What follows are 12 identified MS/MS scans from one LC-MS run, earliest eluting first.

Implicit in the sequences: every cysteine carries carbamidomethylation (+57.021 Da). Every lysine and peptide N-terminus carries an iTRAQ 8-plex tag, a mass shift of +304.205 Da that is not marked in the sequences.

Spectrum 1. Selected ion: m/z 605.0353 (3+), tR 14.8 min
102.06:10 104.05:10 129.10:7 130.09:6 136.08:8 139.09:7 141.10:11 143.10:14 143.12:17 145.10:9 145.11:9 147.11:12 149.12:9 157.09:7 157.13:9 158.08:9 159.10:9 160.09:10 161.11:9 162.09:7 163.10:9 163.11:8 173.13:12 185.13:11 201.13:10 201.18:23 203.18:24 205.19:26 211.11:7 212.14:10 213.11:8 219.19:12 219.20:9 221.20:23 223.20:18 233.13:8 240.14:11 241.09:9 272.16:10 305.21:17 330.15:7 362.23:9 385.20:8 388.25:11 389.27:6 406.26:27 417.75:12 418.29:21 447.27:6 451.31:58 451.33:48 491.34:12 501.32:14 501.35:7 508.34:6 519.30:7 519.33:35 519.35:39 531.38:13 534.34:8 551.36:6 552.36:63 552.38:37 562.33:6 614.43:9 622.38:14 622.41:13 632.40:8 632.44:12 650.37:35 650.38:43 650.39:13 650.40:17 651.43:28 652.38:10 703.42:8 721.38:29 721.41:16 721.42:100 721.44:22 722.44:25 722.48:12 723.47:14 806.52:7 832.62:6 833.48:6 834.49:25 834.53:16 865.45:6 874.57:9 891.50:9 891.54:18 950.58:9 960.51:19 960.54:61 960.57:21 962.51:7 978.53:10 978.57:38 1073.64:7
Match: TLMALGSLAVTK (prob. 0.99)
Mass error: -9.0 ppm
Explained intensity: 34%
Protein: Transgelin (TAGLN, A0ABI8ADB1)
Position in protein: 158-169
Protein's organism: Felis catus
Stretches of unproven order: none
Matched peaks: 451.33 -> y1+; 552.38 -> y2+; 651.43 -> y3+; 722.48 -> y4+; 406.26 -> b1+; 519.35 -> b2+; 650.38 -> b3+; 721.42 -> b4+; 834.53 -> b5+; 891.54 -> b6+; 978.57 -> b7+; 501.35 -> b2-H2O+; 703.42 -> b4-H2O+; 960.54 -> b7-H2O+; 1073.64 -> b8-H2O+; 491.34 -> a2+; 622.38 -> a3+; 806.52 -> a5+; 950.58 -> a7+; 272.16 -> int. SLA; 104.05 -> immonium M

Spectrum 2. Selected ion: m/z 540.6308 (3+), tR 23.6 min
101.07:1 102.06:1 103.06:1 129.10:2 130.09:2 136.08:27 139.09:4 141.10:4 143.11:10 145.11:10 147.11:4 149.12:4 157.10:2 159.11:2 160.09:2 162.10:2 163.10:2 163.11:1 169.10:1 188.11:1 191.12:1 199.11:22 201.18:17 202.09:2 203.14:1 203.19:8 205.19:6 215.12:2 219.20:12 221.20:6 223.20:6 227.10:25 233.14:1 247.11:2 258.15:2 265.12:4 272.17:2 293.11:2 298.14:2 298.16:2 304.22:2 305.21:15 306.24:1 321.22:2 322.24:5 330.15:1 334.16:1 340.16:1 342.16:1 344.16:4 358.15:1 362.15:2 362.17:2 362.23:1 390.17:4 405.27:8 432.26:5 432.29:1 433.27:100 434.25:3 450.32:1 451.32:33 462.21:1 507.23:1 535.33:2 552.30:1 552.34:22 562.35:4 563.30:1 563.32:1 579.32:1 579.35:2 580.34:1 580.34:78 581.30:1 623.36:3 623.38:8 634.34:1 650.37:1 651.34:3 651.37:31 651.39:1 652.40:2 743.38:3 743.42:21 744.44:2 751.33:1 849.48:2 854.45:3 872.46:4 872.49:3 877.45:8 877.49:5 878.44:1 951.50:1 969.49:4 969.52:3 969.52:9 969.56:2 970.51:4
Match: QFAPEYEK (prob. 0.99)
Mass error: -6.8 ppm
Explained intensity: 57%
Protein: Protein disulfide-isomerase (PDIA4, A0ABI8A4T8)
Position in protein: 246-253
Protein's organism: Felis catus
Stretches of unproven order: Y6-E7
Matched peaks: 451.32 -> y1+; 743.42 -> y3+; 872.46 -> y4+; 969.52 -> y5+; 433.27 -> b1+; 580.34 -> b2+; 651.37 -> b3+; 562.35 -> y2-H2O+; 854.45 -> y4-H2O+; 951.50 -> y5-H2O+; 634.34 -> b3-NH3+; 405.27 -> a1+; 552.34 -> a2+; 623.38 -> a3+; 169.10 -> int. AP; 293.11 -> int. EY; 390.17 -> int. PEY; 136.08 -> immonium Y; 305.21 -> whole tag

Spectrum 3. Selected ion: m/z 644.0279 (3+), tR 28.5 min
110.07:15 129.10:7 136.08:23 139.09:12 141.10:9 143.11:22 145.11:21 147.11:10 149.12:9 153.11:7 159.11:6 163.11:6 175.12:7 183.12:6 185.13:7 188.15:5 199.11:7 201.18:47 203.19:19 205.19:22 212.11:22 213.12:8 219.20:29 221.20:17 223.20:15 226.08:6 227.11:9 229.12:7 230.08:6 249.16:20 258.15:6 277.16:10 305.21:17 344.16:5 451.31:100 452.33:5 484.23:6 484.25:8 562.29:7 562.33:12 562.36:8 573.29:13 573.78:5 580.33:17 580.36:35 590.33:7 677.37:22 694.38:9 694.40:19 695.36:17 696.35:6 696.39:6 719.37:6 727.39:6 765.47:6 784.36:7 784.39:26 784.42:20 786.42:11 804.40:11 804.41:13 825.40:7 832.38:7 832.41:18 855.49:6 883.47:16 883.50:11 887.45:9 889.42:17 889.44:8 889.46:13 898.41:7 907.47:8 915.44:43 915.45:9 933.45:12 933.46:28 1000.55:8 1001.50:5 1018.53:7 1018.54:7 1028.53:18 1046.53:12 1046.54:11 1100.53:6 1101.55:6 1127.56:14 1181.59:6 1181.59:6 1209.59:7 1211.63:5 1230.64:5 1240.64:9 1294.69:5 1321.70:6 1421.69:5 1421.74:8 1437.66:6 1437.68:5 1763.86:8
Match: STSFGVPNANSIK (prob. 0.90)
Mass error: -8.4 ppm
Explained intensity: 14%
Protein: Calponin-homology (CH) domain-containing protein (SMTN, A0ABI7ZSC8)
Position in protein: 789-801
Protein's organism: Felis catus
Stretches of unproven order: S1-S3, P7-A9, N10-I12
Matched peaks: 451.31 -> y1+; 765.47 -> y4+; 580.33 -> b3+; 727.39 -> b4+; 784.42 -> b5+; 883.47 -> b6+; 305.21 -> whole tag

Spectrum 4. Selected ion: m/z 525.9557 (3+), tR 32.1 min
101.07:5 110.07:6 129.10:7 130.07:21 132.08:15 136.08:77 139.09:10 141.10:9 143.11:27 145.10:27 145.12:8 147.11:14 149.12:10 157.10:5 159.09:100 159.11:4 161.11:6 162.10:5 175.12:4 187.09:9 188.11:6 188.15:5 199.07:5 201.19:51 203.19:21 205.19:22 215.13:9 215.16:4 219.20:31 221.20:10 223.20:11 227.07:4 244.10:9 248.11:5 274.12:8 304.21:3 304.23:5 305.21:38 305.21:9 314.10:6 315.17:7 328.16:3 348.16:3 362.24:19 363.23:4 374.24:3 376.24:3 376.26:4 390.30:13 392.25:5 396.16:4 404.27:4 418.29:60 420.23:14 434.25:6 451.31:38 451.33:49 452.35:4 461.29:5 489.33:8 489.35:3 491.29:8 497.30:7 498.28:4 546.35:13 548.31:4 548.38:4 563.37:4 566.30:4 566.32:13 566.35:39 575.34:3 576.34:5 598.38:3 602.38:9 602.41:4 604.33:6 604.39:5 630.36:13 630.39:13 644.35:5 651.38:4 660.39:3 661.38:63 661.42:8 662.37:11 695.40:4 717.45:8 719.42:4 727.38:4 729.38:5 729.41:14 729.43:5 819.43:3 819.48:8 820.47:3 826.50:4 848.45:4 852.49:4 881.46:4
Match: IQDWYDK (prob. 0.99)
Mass error: -6.4 ppm
Explained intensity: 39%
Protein: Keratin, type I cytoskeletal 9 (KRT9, P35527)
Position in protein: 185-191
Protein's organism: Homo sapiens
Stretches of unproven order: none
Matched peaks: 451.33 -> y1+; 566.35 -> y2+; 729.41 -> y3+; 418.29 -> b1+; 546.35 -> b2+; 661.38 -> b3+; 644.35 -> b3-NH3+; 390.30 -> a1+; 136.08 -> immonium Y; 159.09 -> immonium W; 305.21 -> whole tag

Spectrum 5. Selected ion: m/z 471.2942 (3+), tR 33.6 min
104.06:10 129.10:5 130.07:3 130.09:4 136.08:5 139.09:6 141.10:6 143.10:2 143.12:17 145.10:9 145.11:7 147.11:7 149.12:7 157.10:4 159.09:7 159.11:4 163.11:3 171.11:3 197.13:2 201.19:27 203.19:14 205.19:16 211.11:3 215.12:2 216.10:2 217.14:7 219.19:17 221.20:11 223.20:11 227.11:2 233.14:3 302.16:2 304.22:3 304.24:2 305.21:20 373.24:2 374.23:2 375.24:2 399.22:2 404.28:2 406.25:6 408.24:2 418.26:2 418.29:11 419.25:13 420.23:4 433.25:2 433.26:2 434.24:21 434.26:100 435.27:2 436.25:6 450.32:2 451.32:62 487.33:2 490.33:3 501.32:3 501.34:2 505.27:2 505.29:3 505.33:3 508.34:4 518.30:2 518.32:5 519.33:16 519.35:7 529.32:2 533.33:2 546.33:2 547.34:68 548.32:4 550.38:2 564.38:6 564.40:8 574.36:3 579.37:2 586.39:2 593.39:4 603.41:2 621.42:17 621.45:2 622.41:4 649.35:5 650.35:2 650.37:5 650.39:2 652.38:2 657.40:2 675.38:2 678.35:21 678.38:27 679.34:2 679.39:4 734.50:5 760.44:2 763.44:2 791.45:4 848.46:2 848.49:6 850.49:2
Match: EIMLGLK (prob. 0.99)
Mass error: -8.6 ppm
Explained intensity: 45%
Protein: glutamine--fructose-6-phosphate transaminase (isomerizing) (GFPT1, A0ABI7ZBA2)
Position in protein: 533-539
Protein's organism: Felis catus
Stretches of unproven order: none
Matched peaks: 451.32 -> y1+; 564.40 -> y2+; 621.42 -> y3+; 734.50 -> y4+; 434.26 -> b1+; 547.34 -> b2+; 678.38 -> b3+; 791.45 -> b4+; 848.49 -> b5+; 603.41 -> y3-H2O+; 529.32 -> b2-H2O+; 406.25 -> a1+; 519.35 -> a2+; 650.39 -> a3+; 104.06 -> immonium M; 305.21 -> whole tag

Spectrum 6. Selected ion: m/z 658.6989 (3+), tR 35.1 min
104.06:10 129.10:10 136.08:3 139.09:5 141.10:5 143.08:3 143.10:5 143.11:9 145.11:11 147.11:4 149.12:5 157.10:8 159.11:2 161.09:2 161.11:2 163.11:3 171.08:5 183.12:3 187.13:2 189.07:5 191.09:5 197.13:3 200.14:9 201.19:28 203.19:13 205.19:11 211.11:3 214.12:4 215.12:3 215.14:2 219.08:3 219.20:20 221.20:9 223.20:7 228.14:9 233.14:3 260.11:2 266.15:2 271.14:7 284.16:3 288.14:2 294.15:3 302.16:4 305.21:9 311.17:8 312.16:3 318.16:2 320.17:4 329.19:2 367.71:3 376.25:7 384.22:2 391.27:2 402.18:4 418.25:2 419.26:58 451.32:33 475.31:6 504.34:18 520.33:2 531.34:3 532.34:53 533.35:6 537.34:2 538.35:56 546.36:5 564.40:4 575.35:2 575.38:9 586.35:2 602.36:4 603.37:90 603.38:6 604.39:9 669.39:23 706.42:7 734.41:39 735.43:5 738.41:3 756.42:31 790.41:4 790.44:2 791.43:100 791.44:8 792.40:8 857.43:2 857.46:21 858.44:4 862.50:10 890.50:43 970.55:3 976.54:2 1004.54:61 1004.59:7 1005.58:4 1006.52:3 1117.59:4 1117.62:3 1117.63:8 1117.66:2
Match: NLAMGVNLTSMSK (prob. 0.99)
Mass error: -7.6 ppm
Explained intensity: 54%
Protein: DNA sliding clamp PCNA (PCNA, A0ABI7XM71)
Position in protein: 114-126
Protein's organism: Felis catus
Stretches of unproven order: none
Matched peaks: 451.32 -> y1+; 538.35 -> y2+; 669.39 -> y3+; 756.42 -> y4+; 857.46 -> y5+; 970.55 -> y6+; 419.26 -> b1+; 532.34 -> b2+; 603.37 -> b3+; 734.41 -> b4+; 791.44 -> b5+; 890.50 -> b6+; 1004.54 -> b7+; 1117.63 -> b8+; 520.33 -> y2-H2O+; 738.41 -> y4-H2O+; 586.35 -> b3-NH3+; 504.34 -> a2+; 575.38 -> a3+; 706.42 -> a4+; 862.50 -> a6+; 384.22 -> int. GVNL; 402.18 -> int. MGVN

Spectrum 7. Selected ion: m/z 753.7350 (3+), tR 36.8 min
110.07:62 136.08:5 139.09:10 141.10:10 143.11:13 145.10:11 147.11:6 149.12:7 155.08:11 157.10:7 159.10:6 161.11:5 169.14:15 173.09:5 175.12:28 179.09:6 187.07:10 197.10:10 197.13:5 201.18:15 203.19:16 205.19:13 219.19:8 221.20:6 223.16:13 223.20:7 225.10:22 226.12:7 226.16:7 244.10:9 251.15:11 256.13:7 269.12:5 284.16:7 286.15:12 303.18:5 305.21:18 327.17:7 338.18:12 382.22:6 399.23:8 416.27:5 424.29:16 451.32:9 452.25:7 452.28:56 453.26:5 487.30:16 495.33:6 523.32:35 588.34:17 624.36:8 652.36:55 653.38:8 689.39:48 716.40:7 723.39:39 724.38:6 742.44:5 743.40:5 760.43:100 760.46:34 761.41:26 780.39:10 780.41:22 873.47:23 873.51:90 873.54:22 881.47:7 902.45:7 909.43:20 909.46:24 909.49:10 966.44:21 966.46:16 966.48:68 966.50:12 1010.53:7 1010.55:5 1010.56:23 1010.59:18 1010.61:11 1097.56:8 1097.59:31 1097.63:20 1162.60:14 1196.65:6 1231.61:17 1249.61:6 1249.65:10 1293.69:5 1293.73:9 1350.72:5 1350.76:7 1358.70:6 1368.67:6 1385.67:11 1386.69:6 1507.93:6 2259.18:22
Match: FAEAGEGPVSHLATTALQR (prob. 0.99)
Mass error: -5.8 ppm
Explained intensity: 59%
Protein: Microsomal triglyceride transfer protein large subunit (MTTP, A0ABI7ZNJ9)
Position in protein: 492-510
Protein's organism: Felis catus
Stretches of unproven order: P8-V9, A16-L17
Matched peaks: 175.12 -> y1+; 303.18 -> y2+; 487.30 -> y4+; 588.34 -> y5+; 689.39 -> y6+; 760.43 -> y7+; 873.51 -> y8+; 1010.56 -> y9+; 1097.59 -> y10+; 1293.73 -> y12+; 1350.76 -> y13+; 452.28 -> b1+; 523.32 -> b2+; 652.36 -> b3+; 723.39 -> b4+; 780.41 -> b5+; 909.46 -> b6+; 966.48 -> b7+; 1162.60 -> b9+; 1249.65 -> b10+; 1386.69 -> b11+; 286.15 -> y2-NH3+; 399.23 -> y3-NH3+; 743.40 -> y7-NH3+; 1231.61 -> b10-H2O+; 1368.67 -> b11-H2O+; 424.29 -> a1+; 495.33 -> a2+; 624.36 -> a3+; 881.47 -> a6+; 1358.70 -> a11+; 173.09 -> int. AT; 197.10 -> int. SH-CO; 225.10 -> int. SH; 338.18 -> int. SHL; 110.07 -> immonium H; 305.21 -> whole tag

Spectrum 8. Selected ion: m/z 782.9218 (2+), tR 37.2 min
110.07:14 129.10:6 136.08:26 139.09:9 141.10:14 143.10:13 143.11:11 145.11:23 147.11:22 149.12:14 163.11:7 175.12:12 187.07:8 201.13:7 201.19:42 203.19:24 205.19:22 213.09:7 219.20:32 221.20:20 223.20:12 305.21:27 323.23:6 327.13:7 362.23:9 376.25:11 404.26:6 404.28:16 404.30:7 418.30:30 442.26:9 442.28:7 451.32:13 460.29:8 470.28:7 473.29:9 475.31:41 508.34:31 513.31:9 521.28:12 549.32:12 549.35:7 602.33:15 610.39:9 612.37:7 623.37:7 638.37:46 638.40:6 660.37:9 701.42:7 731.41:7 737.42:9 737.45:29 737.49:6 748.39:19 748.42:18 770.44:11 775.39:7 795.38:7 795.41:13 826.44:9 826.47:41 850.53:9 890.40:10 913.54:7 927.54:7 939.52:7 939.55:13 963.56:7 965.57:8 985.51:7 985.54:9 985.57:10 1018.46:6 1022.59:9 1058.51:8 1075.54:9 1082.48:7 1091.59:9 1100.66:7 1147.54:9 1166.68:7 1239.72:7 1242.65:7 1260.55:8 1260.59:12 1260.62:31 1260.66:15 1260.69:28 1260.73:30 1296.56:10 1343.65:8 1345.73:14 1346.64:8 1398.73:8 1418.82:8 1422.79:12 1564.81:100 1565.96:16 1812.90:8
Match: LMMDFDGK (prob. 0.90)
Mass error: +2.6 ppm
Explained intensity: 10%
Protein: RNA-binding protein 47 (RBM47, A0ABI7YPA3)
Position in protein: 139-146
Protein's organism: Felis catus
Stretches of unproven order: M2-D4
Matched peaks: 451.32 -> y1+; 508.34 -> y2+; 623.37 -> y3+; 770.44 -> y4+; 1147.54 -> y7+; 418.30 -> b1+; 795.41 -> b4+; 305.21 -> whole tag

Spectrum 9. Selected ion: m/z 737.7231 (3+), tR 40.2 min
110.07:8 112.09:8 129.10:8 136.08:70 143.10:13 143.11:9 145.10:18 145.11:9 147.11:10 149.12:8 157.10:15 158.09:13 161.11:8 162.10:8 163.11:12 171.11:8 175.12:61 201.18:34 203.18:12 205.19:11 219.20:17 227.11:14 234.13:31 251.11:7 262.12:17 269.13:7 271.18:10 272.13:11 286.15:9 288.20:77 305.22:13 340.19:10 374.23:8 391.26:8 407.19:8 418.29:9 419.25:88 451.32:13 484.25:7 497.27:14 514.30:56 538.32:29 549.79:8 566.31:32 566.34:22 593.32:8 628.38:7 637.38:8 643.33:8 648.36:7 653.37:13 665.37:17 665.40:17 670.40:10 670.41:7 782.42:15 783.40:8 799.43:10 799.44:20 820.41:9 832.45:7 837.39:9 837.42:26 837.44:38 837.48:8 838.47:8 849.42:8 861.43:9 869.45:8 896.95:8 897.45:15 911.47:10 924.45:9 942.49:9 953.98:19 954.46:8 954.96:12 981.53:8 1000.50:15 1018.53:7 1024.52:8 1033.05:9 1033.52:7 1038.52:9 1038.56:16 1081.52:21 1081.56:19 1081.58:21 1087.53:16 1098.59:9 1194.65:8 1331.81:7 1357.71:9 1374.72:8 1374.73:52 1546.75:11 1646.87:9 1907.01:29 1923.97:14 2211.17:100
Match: NFVGDYLGLEERPELR (prob. 0.99)
Mass error: -7.4 ppm
Explained intensity: 53%
Protein: Myosin IF (MYO1F, A0ABI7ZIB5)
Position in protein: 737-752
Protein's organism: Felis catus
Stretches of unproven order: F2-V3, G4-D5, G8-E10, P13-E14
Matched peaks: 175.12 -> y1+; 288.20 -> y2+; 514.30 -> y4+; 670.40 -> y5+; 799.44 -> y6+; 1098.59 -> y9+; 549.79 -> y9++; 1374.73 -> y11+; 896.95 -> y15++; 419.25 -> b1+; 665.40 -> b3+; 837.44 -> b5+; 1000.50 -> b6+; 1923.97 -> b14+; 158.09 -> y1-NH3+; 271.18 -> y2-NH3+; 497.27 -> y4-NH3+; 653.37 -> y5-NH3+; 782.42 -> y6-NH3+; 911.47 -> y7-NH3+; 1024.52 -> y8-NH3+; 1081.56 -> y9-NH3+; 1194.65 -> y10-NH3+; 1357.71 -> y11-NH3+; 648.36 -> b3-NH3+; 820.41 -> b5-NH3+; 953.98 -> b14-NH3++; 391.26 -> a1+; 538.32 -> a2+; 2211.17 -> precursor+; 171.11 -> int. LG; 286.15 -> int. ER; 340.19 -> int. PEL; 112.09 -> immonium R-NH3; 136.08 -> immonium Y; 897.45 -> y15++ isotope

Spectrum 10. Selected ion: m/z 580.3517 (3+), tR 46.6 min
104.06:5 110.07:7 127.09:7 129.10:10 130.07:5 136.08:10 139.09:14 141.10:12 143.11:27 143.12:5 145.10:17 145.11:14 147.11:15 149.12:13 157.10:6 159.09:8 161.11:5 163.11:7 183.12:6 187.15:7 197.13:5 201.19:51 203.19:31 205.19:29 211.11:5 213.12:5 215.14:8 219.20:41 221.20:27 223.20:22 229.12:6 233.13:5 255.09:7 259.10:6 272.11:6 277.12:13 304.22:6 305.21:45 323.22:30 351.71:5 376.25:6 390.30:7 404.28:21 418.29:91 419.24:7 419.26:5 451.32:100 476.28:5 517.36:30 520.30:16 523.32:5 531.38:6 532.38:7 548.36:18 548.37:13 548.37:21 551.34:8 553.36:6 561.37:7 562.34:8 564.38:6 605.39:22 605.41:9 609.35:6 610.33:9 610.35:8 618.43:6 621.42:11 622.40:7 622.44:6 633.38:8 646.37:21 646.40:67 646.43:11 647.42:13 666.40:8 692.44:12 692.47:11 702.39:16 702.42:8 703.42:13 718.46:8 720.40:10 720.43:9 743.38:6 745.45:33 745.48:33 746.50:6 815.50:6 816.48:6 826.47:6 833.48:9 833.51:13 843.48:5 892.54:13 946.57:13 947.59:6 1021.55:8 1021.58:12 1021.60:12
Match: IVEVFEIGPK (prob. 0.99)
Mass error: -9.1 ppm
Explained intensity: 31%
Protein: Collagen type XII alpha 1 chain (COL12A1, A0ABI7XGY5)
Position in protein: 1225-1234
Protein's organism: Felis catus
Stretches of unproven order: none
Matched peaks: 451.32 -> y1+; 548.37 -> y2+; 605.39 -> y3+; 718.46 -> y4+; 418.29 -> b1+; 517.36 -> b2+; 646.40 -> b3+; 745.48 -> b4+; 892.54 -> b5+; 1021.58 -> b6+; 390.30 -> a1+; 305.21 -> whole tag

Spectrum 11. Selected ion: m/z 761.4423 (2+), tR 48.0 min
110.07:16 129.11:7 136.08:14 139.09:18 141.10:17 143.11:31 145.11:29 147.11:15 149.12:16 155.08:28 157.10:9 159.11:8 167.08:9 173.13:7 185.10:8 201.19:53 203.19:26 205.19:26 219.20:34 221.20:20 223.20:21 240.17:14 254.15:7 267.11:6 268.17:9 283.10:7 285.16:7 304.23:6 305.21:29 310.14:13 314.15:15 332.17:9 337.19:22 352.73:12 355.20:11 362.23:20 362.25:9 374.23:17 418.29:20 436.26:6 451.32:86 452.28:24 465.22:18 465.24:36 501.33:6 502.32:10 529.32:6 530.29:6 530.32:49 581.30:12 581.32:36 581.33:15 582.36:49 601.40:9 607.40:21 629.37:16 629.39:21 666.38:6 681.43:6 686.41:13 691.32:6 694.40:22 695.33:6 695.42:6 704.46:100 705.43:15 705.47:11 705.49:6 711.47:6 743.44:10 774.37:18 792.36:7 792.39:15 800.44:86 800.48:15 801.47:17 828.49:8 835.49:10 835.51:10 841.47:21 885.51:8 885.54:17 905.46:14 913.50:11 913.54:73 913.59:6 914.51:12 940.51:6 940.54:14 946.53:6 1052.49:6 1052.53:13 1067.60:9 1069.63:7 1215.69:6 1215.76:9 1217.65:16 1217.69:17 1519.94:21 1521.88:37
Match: FELFVMK (prob. 0.90)
Mass error: -12.2 ppm
Explained intensity: 16%
Protein: Lysine--tRNA ligase (KARS1, A0ABI7W7T6)
Position in protein: 514-520
Protein's organism: Felis catus
Stretches of unproven order: none
Matched peaks: 451.32 -> y1+; 582.36 -> y2+; 681.43 -> y3+; 828.49 -> y4+; 452.28 -> b1+; 581.32 -> b2+; 694.40 -> b3+; 841.47 -> b4+; 940.54 -> b5+; 305.21 -> whole tag

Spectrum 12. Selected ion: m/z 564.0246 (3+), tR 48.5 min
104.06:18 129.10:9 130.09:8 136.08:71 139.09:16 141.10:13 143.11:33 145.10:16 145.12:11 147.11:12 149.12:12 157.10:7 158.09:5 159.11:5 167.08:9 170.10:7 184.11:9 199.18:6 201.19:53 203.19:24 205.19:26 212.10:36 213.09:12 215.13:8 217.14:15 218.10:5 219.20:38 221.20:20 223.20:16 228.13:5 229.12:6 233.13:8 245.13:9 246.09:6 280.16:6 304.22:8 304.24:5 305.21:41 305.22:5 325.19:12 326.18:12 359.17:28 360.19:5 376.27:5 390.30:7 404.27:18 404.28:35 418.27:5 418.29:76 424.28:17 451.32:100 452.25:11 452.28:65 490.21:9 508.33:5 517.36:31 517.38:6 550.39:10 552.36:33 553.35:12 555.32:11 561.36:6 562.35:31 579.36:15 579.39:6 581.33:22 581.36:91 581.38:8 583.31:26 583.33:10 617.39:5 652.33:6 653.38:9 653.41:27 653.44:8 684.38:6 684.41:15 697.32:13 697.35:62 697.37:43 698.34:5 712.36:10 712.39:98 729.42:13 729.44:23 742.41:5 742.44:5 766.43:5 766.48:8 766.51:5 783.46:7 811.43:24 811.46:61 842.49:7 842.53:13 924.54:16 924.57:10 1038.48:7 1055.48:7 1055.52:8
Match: VIPDLLNAVK (prob. 0.90)
Mass error: -7.7 ppm
Explained intensity: 14%
Protein: Indoleamine 2,3-dioxygenase 1 (IDO1, A0ABI7ZWV3)
Position in protein: 184-193
Protein's organism: Felis catus
Stretches of unproven order: P3-D4, L6-A8
Matched peaks: 451.32 -> y1+; 550.39 -> y2+; 404.28 -> b1+; 517.36 -> b2+; 729.44 -> b4+; 842.53 -> b5+; 305.21 -> whole tag

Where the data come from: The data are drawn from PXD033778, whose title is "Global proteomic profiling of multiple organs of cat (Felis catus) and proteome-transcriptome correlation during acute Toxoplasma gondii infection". The material is from Felis catus. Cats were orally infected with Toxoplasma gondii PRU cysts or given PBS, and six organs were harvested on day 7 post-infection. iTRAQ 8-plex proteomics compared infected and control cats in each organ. Experimental condition: time: 7 days post-infection. Digestion of the proteins employed trypsin. Acquisition instrument: TripleTOF 5600.